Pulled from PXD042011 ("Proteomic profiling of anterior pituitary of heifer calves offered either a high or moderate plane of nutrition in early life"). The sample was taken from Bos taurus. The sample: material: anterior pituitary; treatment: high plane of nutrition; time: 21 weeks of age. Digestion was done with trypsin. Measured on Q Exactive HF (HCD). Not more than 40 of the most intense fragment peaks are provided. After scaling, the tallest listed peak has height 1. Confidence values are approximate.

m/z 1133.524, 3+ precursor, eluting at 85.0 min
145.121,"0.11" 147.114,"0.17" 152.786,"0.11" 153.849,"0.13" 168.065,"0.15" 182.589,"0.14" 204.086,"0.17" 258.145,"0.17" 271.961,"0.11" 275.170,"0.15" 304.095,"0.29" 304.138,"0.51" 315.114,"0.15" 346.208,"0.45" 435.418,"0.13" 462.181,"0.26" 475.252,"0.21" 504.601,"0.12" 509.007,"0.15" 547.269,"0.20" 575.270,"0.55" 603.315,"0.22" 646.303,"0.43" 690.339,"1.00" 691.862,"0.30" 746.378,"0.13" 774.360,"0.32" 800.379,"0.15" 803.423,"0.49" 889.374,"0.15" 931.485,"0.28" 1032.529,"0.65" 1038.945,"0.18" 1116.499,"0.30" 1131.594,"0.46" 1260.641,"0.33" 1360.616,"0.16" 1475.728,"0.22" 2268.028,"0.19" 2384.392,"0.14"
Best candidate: PGC[+57.0215]FIAGADLNMLNSC[+57.0215]TTSQEVTQISQEAQK
Confidence: very strong
Chemical formula: C140H228N40O52S3
Monoisotopic mass: 3397.5588 Da
Intensity explained: 69%
Cleavages seen: 20 of 30
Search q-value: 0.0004
Neutral mass: 3397.550 Da
Stretches of unproven order: P1-C3, G7-A8, L10-N11, M12-L13, N14-T18, S19-Q20
Matched peaks:
147.114  y1
258.145  y2-NH3
275.170  y2
315.114  b3
346.208  y3
462.181  b4
475.252  y4
547.269  a5
575.270  b5
603.315  y5
646.303  b6
690.339  y6
774.360  b8
803.423  y7
889.374  b9
931.485  y8
1032.529  y9
1116.499  b11
1131.594  y10
1260.641  y11
1360.616  b13
1475.728  y13